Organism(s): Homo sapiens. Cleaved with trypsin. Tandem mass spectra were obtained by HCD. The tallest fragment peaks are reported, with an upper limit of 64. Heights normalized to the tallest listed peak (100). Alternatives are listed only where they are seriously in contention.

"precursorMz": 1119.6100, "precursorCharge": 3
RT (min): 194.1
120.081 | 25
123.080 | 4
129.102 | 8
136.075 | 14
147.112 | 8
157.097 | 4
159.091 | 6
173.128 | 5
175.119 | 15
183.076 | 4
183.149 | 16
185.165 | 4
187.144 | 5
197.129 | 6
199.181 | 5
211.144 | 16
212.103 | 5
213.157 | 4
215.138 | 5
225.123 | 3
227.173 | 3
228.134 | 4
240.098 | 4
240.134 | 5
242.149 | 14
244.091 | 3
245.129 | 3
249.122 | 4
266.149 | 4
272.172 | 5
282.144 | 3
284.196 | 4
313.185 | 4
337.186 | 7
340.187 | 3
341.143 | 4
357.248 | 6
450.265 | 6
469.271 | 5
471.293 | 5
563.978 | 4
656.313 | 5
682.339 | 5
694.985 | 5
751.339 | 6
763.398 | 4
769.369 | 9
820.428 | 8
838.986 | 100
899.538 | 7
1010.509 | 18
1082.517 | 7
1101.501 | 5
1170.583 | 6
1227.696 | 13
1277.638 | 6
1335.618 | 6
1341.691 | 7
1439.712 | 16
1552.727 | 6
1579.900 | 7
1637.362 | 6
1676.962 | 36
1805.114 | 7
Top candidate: LQPPSGTELSPFSPIQPPAAITQVMLLANPLK picked at isotope +1
Certainty: probable
Other contenders: none in contention
Calculated mass: 3354.8261 Da
Explained intensity: 63%
Precursor neutral mass: 3355.808 Da (M+1 peak)
Residues whose order the peaks leave open: L1-Q2, P3-S10, P11-S13, P14-Q16, P18-I21, T22-V24, M25-A28, P30-L31
Peak labels: immonium F 120.081, y(1)-H2O 129.102, y(1) 147.112, int. PI-CO 183.149, int. IT-CO 187.144, int. IT-H2O 197.129, int. LL-CO 199.181, int. PI 211.144, int. NP 212.103, int. IT 215.138, b(2)-NH3 225.123, int. LL 227.173, int. QV 228.134, int. PAA 240.134, b(2) 242.149, int. PF 245.129, int. PPA 266.149, int. PPS 282.144, int. PPAA 337.186, y(3) 357.248, y(8)²⁺ 450.265, y(4) 471.293, y(16)²⁺ 838.986, y(8) 899.538, b(10) 1010.509, y(11) 1227.696, b(13) 1341.691, y(15) 1579.900, y(16) 1676.962